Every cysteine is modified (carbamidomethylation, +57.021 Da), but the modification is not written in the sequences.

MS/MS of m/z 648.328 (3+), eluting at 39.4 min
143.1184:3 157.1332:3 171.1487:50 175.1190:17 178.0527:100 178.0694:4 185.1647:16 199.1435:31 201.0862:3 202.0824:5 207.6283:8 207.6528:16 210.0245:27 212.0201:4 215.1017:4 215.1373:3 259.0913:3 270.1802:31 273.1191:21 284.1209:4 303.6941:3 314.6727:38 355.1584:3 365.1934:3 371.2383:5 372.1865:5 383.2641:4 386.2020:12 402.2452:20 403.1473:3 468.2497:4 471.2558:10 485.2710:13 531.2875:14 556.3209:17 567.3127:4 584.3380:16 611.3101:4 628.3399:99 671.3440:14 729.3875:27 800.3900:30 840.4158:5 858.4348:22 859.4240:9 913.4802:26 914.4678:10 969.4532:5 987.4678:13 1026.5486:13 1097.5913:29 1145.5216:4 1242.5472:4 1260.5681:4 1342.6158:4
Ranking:
- VVSNAIVDSAEETPEGAVR (almost certain)
Modifications: none | Theoretical neutral mass: 1941.9643 Da | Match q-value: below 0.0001 | Protein's organism: Amycolatopsis mediterranei | Observed mass: 1941.962 Da
What each peak is:
| m/z | ion |
|---|---|
| 628.3399 | y6 |
| 171.1487 | a2 |
| 314.6727 | y6(2+) |
| 199.1435 | b2 |
| 729.3875 | y7 |
| 858.4348 | y8 |
| 273.1191 | internal SNA |
| 402.2452 | y4 |
| 175.1190 | y1 |
| 584.3380 | b6 |
| 531.2875 | y5 |
| 987.4678 | y9 |
| 386.2020 | internal SNAI |
| 471.2558 | b5 |
| 969.4532 | y9-H2O |
| 840.4158 | y8-H2O |
| 372.1865 | internal VSNA |
| 202.0824 | internal SN |
| 1260.5681 | y12 |
| 567.3127 | b6-NH3 |
| 215.1017 | internal VD |
| 284.1209 | internal PEG |
| 611.3101 | y6-NH3 |
| 1242.5472 | y12-H2O |
| 1342.6158 | y13-NH3 |
| 201.0862 | internal AE |
| 355.1584 | internal PEGA |
| 365.1934 | y7(2+) |
| 403.1473 | internal DSAE |
| 259.0913 | internal EE |
Probable second peptide in the scan: VVALLEDGQPVR, 2+, precursor 648.37. Ions: b3 270.1802, y3 371.2383, b4 383.2641, y5 556.3209, y6 671.3440, y7 800.3900, y9 1026.5486, y10 1097.5913

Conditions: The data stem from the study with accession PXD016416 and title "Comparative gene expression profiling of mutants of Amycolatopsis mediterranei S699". organism=Amycolatopsis mediterranei S699. Experimental condition: material: cells. Peptides were generated by digestion with trypsin. Which instrument? Q Exactive.